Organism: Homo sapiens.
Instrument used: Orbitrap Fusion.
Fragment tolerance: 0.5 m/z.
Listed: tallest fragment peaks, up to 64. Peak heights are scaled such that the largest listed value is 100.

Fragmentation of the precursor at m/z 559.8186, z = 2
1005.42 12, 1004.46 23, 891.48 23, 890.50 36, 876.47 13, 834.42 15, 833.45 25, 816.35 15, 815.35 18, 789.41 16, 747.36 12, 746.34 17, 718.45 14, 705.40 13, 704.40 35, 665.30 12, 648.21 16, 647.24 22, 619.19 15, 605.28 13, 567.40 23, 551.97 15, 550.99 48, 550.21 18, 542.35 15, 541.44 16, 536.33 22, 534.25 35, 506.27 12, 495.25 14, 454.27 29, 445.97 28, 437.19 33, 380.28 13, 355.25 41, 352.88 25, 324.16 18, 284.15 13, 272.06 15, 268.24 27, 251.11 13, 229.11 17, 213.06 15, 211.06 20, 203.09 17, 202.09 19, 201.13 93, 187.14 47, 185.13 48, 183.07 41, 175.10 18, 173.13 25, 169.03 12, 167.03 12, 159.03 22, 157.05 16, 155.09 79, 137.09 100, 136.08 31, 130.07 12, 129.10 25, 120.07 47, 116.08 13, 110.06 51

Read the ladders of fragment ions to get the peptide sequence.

For the precursor at m/z 559.8186 in charge state 2+, the neutral mass is 1117.623 Da.

y series, read from the C-terminus, beginning at water plus a proton (19.018):
y? 155.09: +136.07 = a stretch of undetermined residues
y? 268.24: +113.15 = L/I
y? 355.25: +87.01 = S
y? 454.27: +99.02 = V
y? 567.40: +113.13 = L/I
y? 704.40: +137.00 = H
y? 833.45: +129.05 = E
y? 890.50: +57.05 = G
Subtract the last y ion from the whole peptide (MH+): 228.13 = a gap that could be D + L/I, or E + V, or M + P, or N + N

b series, read from the N-terminus, starting from a proton (1.007):
b2 229.11: +228.10 = a gap that could be D + L/I, or E + V, or M + P, or N + N
b? 665.30: +436.19 = a stretch of undetermined residues

Reading, N- to C-terminus: {228.10}GEHLVSL{136.07} (unresolved stretches are given as masses). Mass does not tell L from I, so L stands for either.

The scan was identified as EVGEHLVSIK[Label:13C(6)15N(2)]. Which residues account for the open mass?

EV accounts for the 228.10 gap (calc. 228.111).
K[Label:13C(6)15N(2)] accounts for the 136.07 gap (calc. 136.109).
The whole peptide comes to 1117.622 Da, against 1117.623 measured.

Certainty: very strong, 99%
Interpreted peaks: 155.09 [y1] | 268.24 [y2] | 355.25 [y3] | 454.27 [y4] | 567.40 [y5] | 284.15 [y5^2] | 704.40 [y6] | 352.88 [y6^2] | 833.45 [y7] | 890.50 [y8] | 445.97 [y8^2] | 495.25 [y9^2] | 229.11 [b2] | 665.30 [b6] | 137.09 [y1-H2O] | 251.11 [y2-NH3] | 211.06 [b2-H2O] | 534.25 [b5-H2O] | 647.24 [b6-H2O] | 746.34 [b7-H2O] | 201.13 [a2] | 550.99 [parent-H2O^2] | 110.06 [imm H] | 705.40 [y6+i] | 834.42 [y7+i] | 891.48 [y8+i]